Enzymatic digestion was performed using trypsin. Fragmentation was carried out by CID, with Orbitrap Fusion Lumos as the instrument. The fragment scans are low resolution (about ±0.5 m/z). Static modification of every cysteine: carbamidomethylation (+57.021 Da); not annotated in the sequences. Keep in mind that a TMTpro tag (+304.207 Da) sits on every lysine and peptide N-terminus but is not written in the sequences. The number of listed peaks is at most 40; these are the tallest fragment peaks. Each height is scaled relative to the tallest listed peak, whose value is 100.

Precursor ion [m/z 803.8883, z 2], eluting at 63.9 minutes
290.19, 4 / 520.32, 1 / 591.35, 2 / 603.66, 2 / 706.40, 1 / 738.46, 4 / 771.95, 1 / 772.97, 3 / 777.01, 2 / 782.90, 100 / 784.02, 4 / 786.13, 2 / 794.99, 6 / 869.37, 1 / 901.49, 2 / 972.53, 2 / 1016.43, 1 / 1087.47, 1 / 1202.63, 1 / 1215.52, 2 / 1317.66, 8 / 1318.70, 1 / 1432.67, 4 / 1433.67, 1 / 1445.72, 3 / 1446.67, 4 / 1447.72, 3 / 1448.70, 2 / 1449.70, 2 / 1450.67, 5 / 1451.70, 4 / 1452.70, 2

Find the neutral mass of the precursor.
With 1.00728 as the proton mass, (m/z − 1.00728) × 2 = 1605.762 Da.

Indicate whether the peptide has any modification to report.
No.

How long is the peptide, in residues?
It contains 12 residues.

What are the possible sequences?
SGAAFYATEDDR
ID confidence: 99%

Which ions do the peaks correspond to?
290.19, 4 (y2) / 520.32, 1 (b3) / 591.35, 2 (b4) / 603.66, 2 (?) / 706.40, 1 (?) / 738.46, 4 (b5) / 771.95, 1 (?) / 772.97, 3 (?) / 777.01, 2 (?) / 782.90, 100 (?) / 784.02, 4 (?) / 786.13, 2 (?) / 794.99, 6 (prec-H2O++) / 869.37, 1 (?) / 901.49, 2 (b6) / 972.53, 2 (b7) / 1016.43, 1 (?) / 1087.47, 1 (?) / 1202.63, 1 (b9) / 1215.52, 2 (?) / 1317.66, 8 (b10) / 1318.70, 1 (b10 isotope) / 1432.67, 4 (b11) / 1433.67, 1 (b11 isotope) / 1445.72, 3 (?) / 1446.67, 4 (?) / 1447.72, 3 (?) / 1448.70, 2 (?) / 1449.70, 2 (?) / 1450.67, 5 (?) / 1451.70, 4 (?) / 1452.70, 2 (?)

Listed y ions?
y2.

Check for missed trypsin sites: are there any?
There are none.